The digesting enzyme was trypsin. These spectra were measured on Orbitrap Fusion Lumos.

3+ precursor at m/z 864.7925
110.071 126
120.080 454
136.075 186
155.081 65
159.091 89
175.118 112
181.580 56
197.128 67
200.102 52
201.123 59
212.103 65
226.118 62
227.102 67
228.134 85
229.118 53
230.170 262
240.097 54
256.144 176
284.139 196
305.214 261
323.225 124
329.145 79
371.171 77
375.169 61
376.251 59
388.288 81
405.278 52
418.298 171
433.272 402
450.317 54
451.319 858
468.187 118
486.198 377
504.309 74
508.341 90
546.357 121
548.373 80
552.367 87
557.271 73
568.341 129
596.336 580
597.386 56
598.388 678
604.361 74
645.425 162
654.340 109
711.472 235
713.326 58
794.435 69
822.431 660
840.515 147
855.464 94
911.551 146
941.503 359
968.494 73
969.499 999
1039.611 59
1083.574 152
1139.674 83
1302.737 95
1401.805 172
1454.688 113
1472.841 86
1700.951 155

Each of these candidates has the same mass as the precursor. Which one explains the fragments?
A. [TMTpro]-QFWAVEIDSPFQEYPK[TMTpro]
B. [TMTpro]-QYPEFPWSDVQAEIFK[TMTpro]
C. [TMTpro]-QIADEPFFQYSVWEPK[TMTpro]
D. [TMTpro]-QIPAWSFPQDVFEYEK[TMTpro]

B. b and y ions matched: 3 for A, 11 for B, 4 for C and 3 for D.

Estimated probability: 0.99
Fragment matches:
| m/z | ion |
|---|---|
| 451.319 | y1 |
| 598.388 | y2 |
| 711.472 | y3 |
| 840.515 | y4 |
| 911.551 | y5 |
| 1039.611 | y6 |
| 433.272 | b1 |
| 596.336 | b2 |
| 822.431 | b4 |
| 969.499 | b5 |
| 1454.688 | b9 |
| 405.278 | a1 |
| 568.341 | a2 |
| 794.435 | a4 |
| 941.503 | a5 |
| 200.102 | int. QA |
| 227.102 | int. PE |
| 228.134 | int. VQ |
| 256.144 | int. PW-CO |
| 284.139 | int. PW |
| 329.145 | int. QAE |
| 371.171 | int. PWS |
| 486.198 | int. PWSD |
| 713.326 | int. PWSDVQ |
| 120.080 | F immonium |
| 136.075 | Y immonium |
| 159.091 | W immonium |
| 305.214 | tag ion |